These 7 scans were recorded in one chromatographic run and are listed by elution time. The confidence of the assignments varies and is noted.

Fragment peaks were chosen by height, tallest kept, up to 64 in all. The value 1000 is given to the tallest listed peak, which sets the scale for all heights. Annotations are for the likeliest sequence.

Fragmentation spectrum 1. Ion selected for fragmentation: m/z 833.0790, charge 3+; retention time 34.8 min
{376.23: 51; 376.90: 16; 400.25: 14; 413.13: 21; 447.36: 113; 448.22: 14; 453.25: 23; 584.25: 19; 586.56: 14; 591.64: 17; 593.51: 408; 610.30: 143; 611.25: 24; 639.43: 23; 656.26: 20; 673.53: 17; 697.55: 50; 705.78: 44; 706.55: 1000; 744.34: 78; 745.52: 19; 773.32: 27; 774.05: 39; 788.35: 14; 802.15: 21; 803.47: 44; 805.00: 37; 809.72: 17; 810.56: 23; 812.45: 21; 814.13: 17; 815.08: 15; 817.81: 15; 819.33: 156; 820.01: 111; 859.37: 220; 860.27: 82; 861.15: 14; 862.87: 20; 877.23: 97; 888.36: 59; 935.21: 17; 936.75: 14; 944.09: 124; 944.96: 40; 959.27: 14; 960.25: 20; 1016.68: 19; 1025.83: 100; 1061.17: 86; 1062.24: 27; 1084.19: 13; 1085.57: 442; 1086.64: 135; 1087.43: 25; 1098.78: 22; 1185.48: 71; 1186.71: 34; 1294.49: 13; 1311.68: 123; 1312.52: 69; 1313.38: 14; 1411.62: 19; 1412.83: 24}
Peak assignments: y1 (376.23), y2 (447.36), y3 (610.30), y4 (773.32), y5 (888.36), y8 (1185.48), y8++ (593.51), y10 (1411.62), y10++ (706.55), y12++ (819.33), y13++ (877.23), b6 (744.34), b7 (859.37), b9 (1085.57), b11 (1311.68), b14++ (805.00), b16++ (944.09), b17++ (1025.83), b18++ (1061.17), y12-H2O++ (810.56), y2 13C (448.22), y3 13C (611.25), b6 13C (745.52), b7 13C (860.27), b9 13C (1086.64), b11 13C (1312.52)
Rank 1: [+229.1629]-VAGESADPEPEPEADYYAK[+229.1629] with an M+1 precursor
Match confidence: 99%
Competing matches: none in contention
Molecular formula: C105[13C]8H168N22[15N]2O39

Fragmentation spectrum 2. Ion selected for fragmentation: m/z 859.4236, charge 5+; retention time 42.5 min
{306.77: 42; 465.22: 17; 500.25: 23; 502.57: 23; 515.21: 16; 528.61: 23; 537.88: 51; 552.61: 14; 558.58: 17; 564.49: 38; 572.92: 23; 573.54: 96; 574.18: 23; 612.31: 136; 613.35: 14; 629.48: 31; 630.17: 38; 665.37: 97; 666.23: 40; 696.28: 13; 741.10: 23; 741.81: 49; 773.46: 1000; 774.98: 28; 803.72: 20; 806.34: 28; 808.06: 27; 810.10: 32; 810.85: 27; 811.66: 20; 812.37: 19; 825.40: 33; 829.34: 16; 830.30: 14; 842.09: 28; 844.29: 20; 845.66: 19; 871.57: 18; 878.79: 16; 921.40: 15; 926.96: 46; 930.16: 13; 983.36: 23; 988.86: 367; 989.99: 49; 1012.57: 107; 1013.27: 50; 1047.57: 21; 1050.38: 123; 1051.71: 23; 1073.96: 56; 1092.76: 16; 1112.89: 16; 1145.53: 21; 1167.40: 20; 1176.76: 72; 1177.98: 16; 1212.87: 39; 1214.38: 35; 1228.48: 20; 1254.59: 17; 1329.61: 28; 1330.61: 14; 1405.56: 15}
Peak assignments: y6 (612.31), y6++ (306.77), y21++ (1176.76), y27+++ (988.86), y28+++ (1012.57), b6 (773.46), b10 (1145.53), b10++ (573.54), b12 (1329.61), b12++ (665.37), b20++ (1214.38), y6 13C (613.35), b12 13C (1330.61)
Rank 1: [+229.1629]-AAQSGEGDEALAPTQTLAEK[+229.1629]PTEGPEAGGAEEEPPGGER with an M+1 precursor
Match confidence: 90%
Competing matches: none in contention
Molecular formula: C174[13C]8H289N47[15N]2O70

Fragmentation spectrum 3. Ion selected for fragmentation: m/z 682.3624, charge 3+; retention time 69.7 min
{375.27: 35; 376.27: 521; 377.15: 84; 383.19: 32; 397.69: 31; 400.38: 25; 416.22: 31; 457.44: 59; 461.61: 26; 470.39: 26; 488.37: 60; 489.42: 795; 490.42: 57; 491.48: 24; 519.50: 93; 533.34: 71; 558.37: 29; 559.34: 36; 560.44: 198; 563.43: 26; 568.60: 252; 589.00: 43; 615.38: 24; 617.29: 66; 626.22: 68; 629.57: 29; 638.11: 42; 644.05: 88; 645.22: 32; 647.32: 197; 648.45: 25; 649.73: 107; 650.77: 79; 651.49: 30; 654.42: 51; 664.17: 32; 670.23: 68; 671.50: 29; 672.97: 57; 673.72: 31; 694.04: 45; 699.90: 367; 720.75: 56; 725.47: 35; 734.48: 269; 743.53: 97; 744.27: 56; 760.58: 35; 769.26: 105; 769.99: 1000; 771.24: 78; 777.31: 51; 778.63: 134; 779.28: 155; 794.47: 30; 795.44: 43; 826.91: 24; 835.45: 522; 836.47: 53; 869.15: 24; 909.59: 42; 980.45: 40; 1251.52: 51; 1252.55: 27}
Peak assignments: y1 (376.27), y2 (489.42), y3 (560.44), y4 (647.32), y5 (794.47), y6 (909.59), y9++ (589.00), b2 (457.44), b3 (558.37), b4 (615.38), b8++ (533.34), b9++ (568.60), b10 (1251.52), b11++ (699.90), b12++ (743.53), b13++ (779.28), b14++ (835.45), b12-H2O++ (734.48), b13-H2O++ (769.99), precursor-H3PO4+++ (649.73), y1 13C (377.15), y2 13C (490.42), y4 13C (648.45), b10 13C (1252.55)
Rank 1: [+229.1629]-NITGSS[+79.9663]PVADFSAIK[+229.1629]
Match confidence: 65%
Competing matches: [+229.1629]-NITGS[+79.9663]SPVADFSAIK[+229.1629] (35%)

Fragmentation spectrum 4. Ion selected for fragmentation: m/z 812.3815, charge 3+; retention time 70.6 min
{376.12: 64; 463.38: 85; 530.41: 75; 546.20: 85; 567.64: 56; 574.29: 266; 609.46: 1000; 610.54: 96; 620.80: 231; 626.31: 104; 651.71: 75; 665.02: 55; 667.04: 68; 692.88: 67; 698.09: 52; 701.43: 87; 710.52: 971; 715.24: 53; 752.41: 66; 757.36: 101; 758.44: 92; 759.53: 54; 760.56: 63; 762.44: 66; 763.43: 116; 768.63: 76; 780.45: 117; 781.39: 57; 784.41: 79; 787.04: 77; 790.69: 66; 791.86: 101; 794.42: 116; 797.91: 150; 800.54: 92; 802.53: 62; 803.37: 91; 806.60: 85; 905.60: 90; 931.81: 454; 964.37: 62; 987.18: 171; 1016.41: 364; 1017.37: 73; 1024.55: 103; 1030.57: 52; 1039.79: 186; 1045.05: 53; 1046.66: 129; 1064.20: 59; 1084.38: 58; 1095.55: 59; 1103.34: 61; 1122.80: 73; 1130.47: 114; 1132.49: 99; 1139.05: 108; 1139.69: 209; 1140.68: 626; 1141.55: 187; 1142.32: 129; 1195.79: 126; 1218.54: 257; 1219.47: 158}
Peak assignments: y1 (376.12), y2 (463.38), y3 (626.31), y4 (757.36), y9++ (667.04), y10++ (710.52), y14++ (931.81), y16++ (1046.66), b3 (574.29), b7 (1016.41), b8 (1103.34), b9++ (620.80), b11++ (692.88), b14++ (905.60), b16++ (1030.57), y10-H2O++ (701.43), b5-H2O (752.41), a3 (546.20), b15++ or y15-H2O++ (987.18), precursor-H2O+++ (806.60), b7 13C (1017.37)
Rank 1: [+229.1629]-NTEPVMDSDGSFFMYSK[+229.1629] + a sodium ion in place of a proton (+21.982 Da) (site open)
Match confidence: 90%
Competing matches: none in contention

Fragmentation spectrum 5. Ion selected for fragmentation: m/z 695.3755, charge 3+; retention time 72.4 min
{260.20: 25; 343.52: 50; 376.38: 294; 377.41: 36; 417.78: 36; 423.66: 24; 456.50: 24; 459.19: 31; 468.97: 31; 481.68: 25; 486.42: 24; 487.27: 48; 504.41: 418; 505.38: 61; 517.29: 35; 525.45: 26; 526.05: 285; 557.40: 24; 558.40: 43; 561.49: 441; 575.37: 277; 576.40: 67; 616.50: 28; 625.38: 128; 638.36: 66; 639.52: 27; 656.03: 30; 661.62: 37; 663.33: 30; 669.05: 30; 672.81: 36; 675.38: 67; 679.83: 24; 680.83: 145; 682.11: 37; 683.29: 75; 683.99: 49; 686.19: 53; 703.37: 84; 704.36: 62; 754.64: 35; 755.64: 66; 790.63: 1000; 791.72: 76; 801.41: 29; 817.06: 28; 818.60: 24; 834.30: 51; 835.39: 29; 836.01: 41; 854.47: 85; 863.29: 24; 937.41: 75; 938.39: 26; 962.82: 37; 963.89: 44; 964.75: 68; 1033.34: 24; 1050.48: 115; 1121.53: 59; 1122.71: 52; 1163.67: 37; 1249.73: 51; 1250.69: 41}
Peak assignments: y1 (376.38), y2 (504.41), y3 (575.37), y4 (703.37), b6 (937.41), b7 (1050.48), b7++ (526.05), b8 (1121.53), b8++ (561.49), b9 (1249.73), b9++ (625.38), b12++ (790.63), b13++ (854.47), y3-H2O (557.40), y1 13C (377.41), y2 13C (505.38), y3 13C (576.40), b6 13C (938.39), b8 13C (1122.71), b9 13C (1250.69)
Rank 1: [+229.1629]-LGTEC[+57.0215]FLAQMQAQK[+229.1629] with an M+1 precursor
Match confidence: 99%
Competing matches: none in contention
Molecular formula: C85[13C]8H153N21[15N]2O26S2

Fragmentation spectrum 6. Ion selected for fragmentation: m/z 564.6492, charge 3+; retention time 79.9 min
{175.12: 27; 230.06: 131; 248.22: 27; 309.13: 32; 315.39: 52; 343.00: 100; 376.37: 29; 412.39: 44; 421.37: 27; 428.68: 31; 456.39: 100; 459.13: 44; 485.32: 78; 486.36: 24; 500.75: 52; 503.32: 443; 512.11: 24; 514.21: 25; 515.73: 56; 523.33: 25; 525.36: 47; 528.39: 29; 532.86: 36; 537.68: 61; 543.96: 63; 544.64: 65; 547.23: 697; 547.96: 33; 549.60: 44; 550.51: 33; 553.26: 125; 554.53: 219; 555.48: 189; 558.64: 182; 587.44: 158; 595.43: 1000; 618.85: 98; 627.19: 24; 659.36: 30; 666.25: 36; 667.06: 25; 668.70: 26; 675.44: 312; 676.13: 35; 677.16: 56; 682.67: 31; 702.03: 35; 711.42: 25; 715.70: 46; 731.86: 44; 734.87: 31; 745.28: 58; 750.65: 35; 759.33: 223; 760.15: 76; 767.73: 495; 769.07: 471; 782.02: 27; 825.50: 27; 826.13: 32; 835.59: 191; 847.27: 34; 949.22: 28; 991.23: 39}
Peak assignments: y1 (175.12), y4 (503.32), y10++ (553.26), y11++ (618.85), y12++ (675.44), b3 (587.44), b9++ (595.43), b12++ (759.33), y4-H2O (485.32), a1 (315.39), b4++ or b1 (343.00), b2 or y8++ (456.39), precursor-H2O+++ (558.64)
Rank 1: [+229.1629]-IIMPPSALDQLSR and a sodium ion in place of a proton (+21.982 Da), position not fixed by the fragments
Match confidence: 90%
Competing matches: none in contention

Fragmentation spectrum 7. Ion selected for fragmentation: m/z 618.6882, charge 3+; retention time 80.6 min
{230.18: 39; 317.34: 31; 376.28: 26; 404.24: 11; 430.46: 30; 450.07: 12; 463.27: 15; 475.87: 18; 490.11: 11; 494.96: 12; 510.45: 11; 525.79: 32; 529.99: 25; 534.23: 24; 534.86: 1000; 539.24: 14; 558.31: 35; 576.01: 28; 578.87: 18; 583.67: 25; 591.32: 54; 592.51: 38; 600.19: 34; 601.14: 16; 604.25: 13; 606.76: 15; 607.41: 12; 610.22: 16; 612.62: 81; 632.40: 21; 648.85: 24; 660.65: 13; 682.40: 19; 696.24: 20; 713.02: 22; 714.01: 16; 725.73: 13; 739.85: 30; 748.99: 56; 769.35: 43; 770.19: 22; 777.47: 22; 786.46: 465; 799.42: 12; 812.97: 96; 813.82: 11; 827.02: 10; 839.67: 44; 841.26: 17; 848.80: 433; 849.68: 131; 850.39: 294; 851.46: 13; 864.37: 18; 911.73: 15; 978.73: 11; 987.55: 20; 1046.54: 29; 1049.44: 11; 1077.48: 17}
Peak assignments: y1 (376.28), y3 (534.23), y4 (591.32), y5 (777.47), y8 (1046.54), y10++ (648.85), y11++ (713.02), y12++ (769.35), b1 (317.34), b3 (558.31), b9++ (632.40), b12++ (739.85), precursor-H2O+++ (612.62)
Rank 1: [+229.1629]-SIQLDGLVWGASK[+229.1629], carrying a sodium ion in place of a proton (+21.982 Da) at an undetermined site
Match confidence: 90%
Competing matches: none in contention

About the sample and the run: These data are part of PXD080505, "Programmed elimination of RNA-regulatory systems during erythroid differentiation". Organisms in this study: Homo sapiens and Mus musculus. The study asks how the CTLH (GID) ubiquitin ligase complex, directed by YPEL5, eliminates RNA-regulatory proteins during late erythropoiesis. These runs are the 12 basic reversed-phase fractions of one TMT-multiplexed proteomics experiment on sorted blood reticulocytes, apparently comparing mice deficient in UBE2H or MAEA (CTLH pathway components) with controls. Sample conditions: material: sorted blood reticulocytes; method: TMT multiplexed, SPS-MS3 with FAIMS; fraction: BPRP fraction 04. The digestion used trypsin. Fragmentation: CID. MS2 resolution: low (0.5 m/z tolerance).